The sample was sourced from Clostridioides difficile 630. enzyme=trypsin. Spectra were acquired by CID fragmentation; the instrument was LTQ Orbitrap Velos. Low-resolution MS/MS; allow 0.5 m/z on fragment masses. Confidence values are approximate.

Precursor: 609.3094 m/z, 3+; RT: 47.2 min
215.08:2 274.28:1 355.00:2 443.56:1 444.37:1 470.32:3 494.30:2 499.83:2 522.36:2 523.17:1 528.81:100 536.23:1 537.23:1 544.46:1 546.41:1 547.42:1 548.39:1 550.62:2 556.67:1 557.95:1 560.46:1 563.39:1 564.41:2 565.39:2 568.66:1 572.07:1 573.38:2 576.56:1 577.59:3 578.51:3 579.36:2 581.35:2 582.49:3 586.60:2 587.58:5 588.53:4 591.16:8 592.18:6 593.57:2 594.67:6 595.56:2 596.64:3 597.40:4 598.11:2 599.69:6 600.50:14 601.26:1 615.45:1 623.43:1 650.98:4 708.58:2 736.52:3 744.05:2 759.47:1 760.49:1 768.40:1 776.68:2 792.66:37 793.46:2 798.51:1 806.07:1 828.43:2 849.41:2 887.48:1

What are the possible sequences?
EIPADAEITSHQLM[+15.9949]VR
ID confidence: 0.99

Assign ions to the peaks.
650.98 (y11++), 708.58 (y12++ +D), 744.05 (y13++ +A), 792.66 (y14++ +P), 528.81 (y14+++), 597.40 (b6)